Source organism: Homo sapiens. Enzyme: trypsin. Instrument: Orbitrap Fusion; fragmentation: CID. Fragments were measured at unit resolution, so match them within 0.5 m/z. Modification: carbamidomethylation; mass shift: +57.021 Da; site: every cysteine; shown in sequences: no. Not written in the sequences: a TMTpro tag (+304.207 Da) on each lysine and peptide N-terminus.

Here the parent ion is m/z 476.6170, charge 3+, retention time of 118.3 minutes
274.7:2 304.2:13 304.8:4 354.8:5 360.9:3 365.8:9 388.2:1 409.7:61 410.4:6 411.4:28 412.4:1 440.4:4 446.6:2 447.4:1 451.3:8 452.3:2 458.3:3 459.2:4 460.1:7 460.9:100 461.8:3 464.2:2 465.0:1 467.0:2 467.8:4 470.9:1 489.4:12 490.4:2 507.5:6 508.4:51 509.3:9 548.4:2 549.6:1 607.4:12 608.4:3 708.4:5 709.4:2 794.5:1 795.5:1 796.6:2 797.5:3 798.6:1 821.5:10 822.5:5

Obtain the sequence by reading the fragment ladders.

For the precursor at m/z 476.6170 in charge state 3+, the neutral mass is 1426.829 Da.

The y series goes from the C-terminus, and its starting value is water plus a proton (19.018):
y1 451.3: +432.3 = K(+304.21)
y2 508.4: +57.1 = G
y3 607.4: +99.0 = V
End of the y ladder to MH+: 820.4 = an unresolved gap

b ions in order from the N-terminus, measured from a proton (1.007):
b2 548.4: +547.4 = a gap, perhaps D + Q, or E + N, or G + W, or R + S, after taking off the terminal +304.21
b3 708.4: +160.0 = C(+57.02)
b4 821.5: +113.1 = L/I
Step from the final b ion to the whole peptide (MH+ - H2O): 588.3 = a gap, perhaps K(+304.21) + R

These singly charged ions give only part of the sequence: {547.4}CLVGK. L = Leu or Ile.

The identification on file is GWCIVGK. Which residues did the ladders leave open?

547.4 Da is [TMTpro]-GW, whose residues add up to 547.308.
Calculated mass 1426.825 Da; observed 1426.829 Da.

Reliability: high
Matched peaks:
460.9 b5++
508.4 y2
411.4 b4++
304.2 y3++
607.4 y3
489.4 b6++
821.5 b4
509.3 y2 M+1
451.3 y1
708.4 b3
822.5 b4 M+1
360.9 y4++
608.4 y3 M+1
548.4 b2
452.3 y1 M+1
709.4 b3 M+1